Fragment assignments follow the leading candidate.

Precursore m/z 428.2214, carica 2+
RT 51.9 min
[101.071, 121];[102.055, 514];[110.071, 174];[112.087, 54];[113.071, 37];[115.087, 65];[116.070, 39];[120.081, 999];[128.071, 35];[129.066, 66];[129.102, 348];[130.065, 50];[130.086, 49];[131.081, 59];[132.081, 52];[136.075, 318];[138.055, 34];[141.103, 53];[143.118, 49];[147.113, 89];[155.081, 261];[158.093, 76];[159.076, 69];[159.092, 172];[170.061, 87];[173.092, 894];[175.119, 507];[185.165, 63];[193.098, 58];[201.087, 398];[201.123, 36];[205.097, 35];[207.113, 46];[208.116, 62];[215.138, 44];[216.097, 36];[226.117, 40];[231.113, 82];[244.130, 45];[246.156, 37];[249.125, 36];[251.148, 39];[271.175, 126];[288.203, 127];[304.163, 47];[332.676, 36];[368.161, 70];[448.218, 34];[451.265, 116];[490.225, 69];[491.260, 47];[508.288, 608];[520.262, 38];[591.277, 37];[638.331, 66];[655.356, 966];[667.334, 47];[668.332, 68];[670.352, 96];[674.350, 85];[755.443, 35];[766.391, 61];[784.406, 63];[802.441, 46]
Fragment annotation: y1 +R (175.119), y2 +L (288.203), y3 +Y (451.265), y4 +G (508.288), y5 +F (655.356), y6 +E (784.406), b2 +AE (201.087), y1-NH3 (158.093), y2-NH3 (271.175), y4-NH3 (491.260), y5-NH3 (638.331), y6-H2O (766.391), a2 (173.092), internal FG (205.097), internal FGY (368.161), imm. E (102.055), imm. R-NH3 (112.087), imm. F (120.081), imm. Y (136.075)
Top hit: AEFGYLR, 99%
Modified residues: none; Explained intensity: 66%; Backbone bonds with an ion: 6 of 6; Taxon: Cupriavidus metallidurans

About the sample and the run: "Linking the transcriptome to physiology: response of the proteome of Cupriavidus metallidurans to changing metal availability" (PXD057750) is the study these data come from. The sample derives from Cupriavidus metallidurans CH34. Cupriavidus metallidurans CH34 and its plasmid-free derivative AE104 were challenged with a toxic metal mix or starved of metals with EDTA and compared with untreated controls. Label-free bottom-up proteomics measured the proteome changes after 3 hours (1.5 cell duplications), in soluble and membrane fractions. Experimental condition: medium: Tris-buffered mineral salt medium with sodium gluconate. Proteins were cut into peptides with trypsin. Fragmentation by HCD; spectra measured on Orbitrap Exploris 480.